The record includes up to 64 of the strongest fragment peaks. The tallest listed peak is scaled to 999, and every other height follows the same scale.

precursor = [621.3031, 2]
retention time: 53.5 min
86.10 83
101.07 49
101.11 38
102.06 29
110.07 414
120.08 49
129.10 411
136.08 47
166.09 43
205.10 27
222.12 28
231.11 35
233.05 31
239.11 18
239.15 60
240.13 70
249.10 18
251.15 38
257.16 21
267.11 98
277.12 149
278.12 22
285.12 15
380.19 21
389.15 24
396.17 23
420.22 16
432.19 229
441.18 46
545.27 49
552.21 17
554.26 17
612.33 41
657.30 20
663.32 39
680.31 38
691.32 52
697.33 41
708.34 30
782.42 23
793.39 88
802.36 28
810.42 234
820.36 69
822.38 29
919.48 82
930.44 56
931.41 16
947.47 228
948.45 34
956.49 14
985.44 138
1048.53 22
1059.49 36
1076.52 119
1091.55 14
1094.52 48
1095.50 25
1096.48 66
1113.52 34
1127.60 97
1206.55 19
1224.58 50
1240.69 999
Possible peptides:
#1 KQYNYLHEF [99%]
Modifications: none
Formula: C59H80N14O16
Mass error: +3.2 ppm
Protein: Cyclin-dependent kinase inhibitor 3 (CDKN3, Q16667)
Location: 184-192
Order taken from the database: K1-Q2
Labelled peaks:
  110.07 immonium H
  810.42 b6
  432.19 y3
  947.47 b7
  277.12 y2-H2O
  985.44 y7
  1076.52 b8
  267.11 internal HE
  793.39 b6-NH3
  86.10 immonium L/I
  919.48 a7
  240.13 b2-NH3
  1096.48 y8-NH3
  239.15 b2-H2O
  120.08 immonium F
  545.27 y4
  101.07 immonium Q
  136.08 immonium Y
  441.18 internal YNY
  166.09 y1
  697.33 b5
  101.11 a1
  251.15 internal LH
  680.31 b5-NH3
  1059.49 b8-NH3
  708.34 y5
  822.38 y6
  102.06 immonium E
  1095.50 y8-H2O
  782.42 a6
  1048.53 a8
  278.12 internal YN
  380.19 internal LHE
  257.16 b2
  239.11 internal HE-CO
  249.10 internal HE-H2O
  554.26 internal YNYL
  420.22 b3

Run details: The material is from Homo sapiens. Sample details: extract: MHC class I immunoprecipitated peptides. There was no protease digestion in this experiment. Acquired on orbitrap.